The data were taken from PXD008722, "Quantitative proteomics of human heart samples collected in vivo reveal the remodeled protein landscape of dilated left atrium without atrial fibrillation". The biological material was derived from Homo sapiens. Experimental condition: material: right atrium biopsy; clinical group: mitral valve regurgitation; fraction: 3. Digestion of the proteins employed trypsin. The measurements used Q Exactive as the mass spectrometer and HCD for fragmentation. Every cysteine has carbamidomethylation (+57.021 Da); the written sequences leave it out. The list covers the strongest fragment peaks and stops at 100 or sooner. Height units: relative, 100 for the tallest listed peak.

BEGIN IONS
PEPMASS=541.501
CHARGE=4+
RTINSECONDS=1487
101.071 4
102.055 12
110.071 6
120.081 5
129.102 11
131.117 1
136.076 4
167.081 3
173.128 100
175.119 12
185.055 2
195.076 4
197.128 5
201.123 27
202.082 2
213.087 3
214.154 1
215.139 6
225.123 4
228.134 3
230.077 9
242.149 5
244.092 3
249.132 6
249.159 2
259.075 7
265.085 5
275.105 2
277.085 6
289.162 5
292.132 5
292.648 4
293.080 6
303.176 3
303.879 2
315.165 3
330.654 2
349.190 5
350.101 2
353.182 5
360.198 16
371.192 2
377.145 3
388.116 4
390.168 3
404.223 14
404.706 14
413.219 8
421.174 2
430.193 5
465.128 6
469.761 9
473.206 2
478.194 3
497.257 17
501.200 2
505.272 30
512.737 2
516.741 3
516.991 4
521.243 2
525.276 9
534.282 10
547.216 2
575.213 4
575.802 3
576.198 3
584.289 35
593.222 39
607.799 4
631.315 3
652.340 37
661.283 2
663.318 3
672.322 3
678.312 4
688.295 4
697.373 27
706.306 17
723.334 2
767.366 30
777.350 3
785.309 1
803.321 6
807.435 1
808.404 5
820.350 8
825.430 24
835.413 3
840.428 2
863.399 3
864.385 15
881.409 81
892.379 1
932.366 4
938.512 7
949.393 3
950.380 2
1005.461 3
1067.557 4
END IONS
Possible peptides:
#1 KM(diox)EGDLNEM(ox)EIQLSHANR | 0.90
Calculated mass: 2161.9732 Da | Backbone bonds with an ion: 16 of 17 | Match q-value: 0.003 | Order not shown by the fragments: K1-M2
Peaks accounted for: 173.128 is internal LS-CO, 593.222 is b5, 584.289 is y5, 697.373 is y6, 201.123 is internal LS, 825.430 is y7, 497.257 is y4, 706.306 is b6, 360.198 is y3, 404.706 is y7-NH3++, 175.119 is y1, 102.055 is imm(E), 534.282 is y9++, 525.276 is y9-H2O++, 469.761 is y8++, 820.350 is b7, 413.219 is y7++, 259.075 is internal EM(ox)-H2O, 938.512 is y8, 110.071 is imm(H), 277.085 is internal EM(ox), 465.128 is internal M(diox)EGD, 249.132 is y4++, 293.080 is internal M(diox)E, 803.321 is b7-NH3, 808.404 is y7-NH3, 289.162 is y2, 242.149 is internal IQ, 349.190 is y6++, 265.085 is internal M(diox)E-CO, 292.132 is b2, 353.182 is internal EIQ-H2O, 932.366 is b8-NH3, 575.213 is b5-H2O, 607.799 is y10++, 101.071 is imm(Q), 292.648 is y5++, 678.312 is a6, 1067.557 is y9, 688.295 is b6-H2O, 863.399 is y15-NH3++, 949.393 is b8, 228.134 is internal LN, 244.092 is internal NE, 672.322 is y11++, 663.318 is y11-H2O++, 478.194 is b4, 576.198 is b5-NH3, 390.168 is internal M(ox)EI, 575.802 is y10-CH4SO++, 421.174 is b3, 350.101 is internal M(diox)EG, 371.192 is internal EIQ, 275.105 is b2-NH3, 214.154 is internal IQ-CO